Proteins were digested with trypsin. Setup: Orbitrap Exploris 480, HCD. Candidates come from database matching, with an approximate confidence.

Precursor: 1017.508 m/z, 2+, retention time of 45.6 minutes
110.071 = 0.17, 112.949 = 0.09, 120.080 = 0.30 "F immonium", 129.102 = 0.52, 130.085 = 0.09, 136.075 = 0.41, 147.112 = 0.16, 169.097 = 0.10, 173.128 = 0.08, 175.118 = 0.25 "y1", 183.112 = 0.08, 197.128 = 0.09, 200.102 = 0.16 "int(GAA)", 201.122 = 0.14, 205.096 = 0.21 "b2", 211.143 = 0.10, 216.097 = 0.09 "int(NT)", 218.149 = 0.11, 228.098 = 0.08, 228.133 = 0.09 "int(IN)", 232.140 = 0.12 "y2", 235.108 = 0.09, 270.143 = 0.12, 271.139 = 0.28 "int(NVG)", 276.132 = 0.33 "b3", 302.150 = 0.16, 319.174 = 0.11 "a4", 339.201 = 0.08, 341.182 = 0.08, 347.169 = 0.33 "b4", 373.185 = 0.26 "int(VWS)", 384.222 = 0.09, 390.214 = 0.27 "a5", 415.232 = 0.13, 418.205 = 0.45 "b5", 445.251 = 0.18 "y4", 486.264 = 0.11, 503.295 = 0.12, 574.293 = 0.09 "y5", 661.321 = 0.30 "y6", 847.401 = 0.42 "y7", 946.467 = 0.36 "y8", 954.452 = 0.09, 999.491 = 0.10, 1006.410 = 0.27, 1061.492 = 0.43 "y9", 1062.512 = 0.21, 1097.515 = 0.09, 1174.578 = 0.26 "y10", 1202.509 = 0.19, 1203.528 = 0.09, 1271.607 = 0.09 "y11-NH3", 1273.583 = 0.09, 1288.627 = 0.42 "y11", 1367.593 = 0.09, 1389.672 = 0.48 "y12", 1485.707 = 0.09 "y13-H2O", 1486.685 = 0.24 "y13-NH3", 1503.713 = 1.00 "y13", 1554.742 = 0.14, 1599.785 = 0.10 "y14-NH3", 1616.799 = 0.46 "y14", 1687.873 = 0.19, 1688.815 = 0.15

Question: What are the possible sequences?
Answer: FGAAAINTNLDVWSENVGR
Confidence: 99%

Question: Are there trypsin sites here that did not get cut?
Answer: Count: 0.

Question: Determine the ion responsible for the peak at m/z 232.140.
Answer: Identity of m/z 232.140: y2 - the last 2 residues (GR), charge 1+.

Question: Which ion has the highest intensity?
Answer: Assignment for m/z 1503.713: y13, i.e. the last 13 residues (NTNLDVWSENVGR), charge 1+.